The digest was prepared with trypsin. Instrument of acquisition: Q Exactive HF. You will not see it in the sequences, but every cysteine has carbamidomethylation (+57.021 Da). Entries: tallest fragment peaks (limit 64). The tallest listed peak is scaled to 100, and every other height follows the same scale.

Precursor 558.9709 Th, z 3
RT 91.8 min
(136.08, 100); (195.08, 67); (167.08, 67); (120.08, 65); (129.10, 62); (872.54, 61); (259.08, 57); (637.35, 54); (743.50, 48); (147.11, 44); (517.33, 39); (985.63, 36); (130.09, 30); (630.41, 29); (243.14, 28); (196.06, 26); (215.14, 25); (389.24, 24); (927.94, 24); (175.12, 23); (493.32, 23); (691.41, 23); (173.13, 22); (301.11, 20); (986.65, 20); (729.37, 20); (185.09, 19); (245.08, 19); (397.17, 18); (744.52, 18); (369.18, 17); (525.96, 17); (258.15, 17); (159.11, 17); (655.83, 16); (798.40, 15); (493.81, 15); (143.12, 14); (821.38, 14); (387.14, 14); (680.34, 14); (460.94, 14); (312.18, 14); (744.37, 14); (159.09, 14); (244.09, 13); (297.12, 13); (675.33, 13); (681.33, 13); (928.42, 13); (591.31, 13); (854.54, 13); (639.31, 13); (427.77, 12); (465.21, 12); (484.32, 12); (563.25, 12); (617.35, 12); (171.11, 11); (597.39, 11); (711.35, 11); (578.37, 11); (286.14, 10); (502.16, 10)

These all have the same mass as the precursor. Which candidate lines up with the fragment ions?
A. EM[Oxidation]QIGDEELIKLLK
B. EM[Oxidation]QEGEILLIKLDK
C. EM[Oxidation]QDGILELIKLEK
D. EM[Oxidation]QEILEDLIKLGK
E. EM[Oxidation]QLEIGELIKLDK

Best fit: C
The number of matched b and y ions is 3 for A, 1 for B, 9 for C, 2 for D and 1 for E.

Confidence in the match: confident
Matched peaks: 129.10 is y1-H2O; 130.09 is y1-NH3; 147.11 is y1; 258.15 is y2-H2O; 259.08 is b2-H2O; 286.14 is internal DGI; 301.11 is internal QDG; 387.14 is b3-H2O; 389.24 is y3; 427.77 is y7-H2O++; 484.32 is y8-H2O++; 493.32 is y8++; 502.16 is b4-H2O; 517.33 is y4; 578.37 is y10++; 630.41 is y5; 691.41 is y12-NH3++; 743.50 is y6; 854.54 is y7-H2O; 872.54 is y7; 985.63 is y8